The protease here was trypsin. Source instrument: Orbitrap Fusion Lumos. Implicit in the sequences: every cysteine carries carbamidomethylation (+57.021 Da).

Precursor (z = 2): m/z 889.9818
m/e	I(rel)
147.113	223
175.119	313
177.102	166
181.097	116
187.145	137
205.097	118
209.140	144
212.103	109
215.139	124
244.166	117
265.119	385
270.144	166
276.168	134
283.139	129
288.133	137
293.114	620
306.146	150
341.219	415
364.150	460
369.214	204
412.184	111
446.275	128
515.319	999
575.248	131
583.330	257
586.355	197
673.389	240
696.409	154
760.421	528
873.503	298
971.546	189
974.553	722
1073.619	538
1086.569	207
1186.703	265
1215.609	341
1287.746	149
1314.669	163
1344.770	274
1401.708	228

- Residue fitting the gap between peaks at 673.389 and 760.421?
  Here the gap is 87.032, a match for serine (S) with its residue mass of 87.032.

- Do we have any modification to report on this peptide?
  No modifications to list.

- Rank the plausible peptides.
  {"YEAAGTLVTLSSAPTAVK": "very high, 99%"}

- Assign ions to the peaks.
  515.319 is y5; 974.553 is y10; 293.114 is b2; 1073.619 is y11; 760.421 is y8; 364.150 is b3; 265.119 is a2; 873.503 is y9; 1344.770 is y14; 1186.703 is y12; 673.389 is y7; 147.113 is y1; 369.214 is int. PTAV; 586.355 is y6; 270.144 is int. APT; 1287.746 is y13; 187.145 is int. TL-CO; 575.248 is b6-H2O; 215.139 is int. TL

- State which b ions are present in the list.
  b2 and b3.

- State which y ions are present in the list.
  y1, y5, y6, y7, y8, y9, y10, y11, y12, y13 and y14.

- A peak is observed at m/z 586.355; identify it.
  The peak at m/z 586.355 belongs to y6, i.e. the last 6 residues (APTAVK), charge 1+.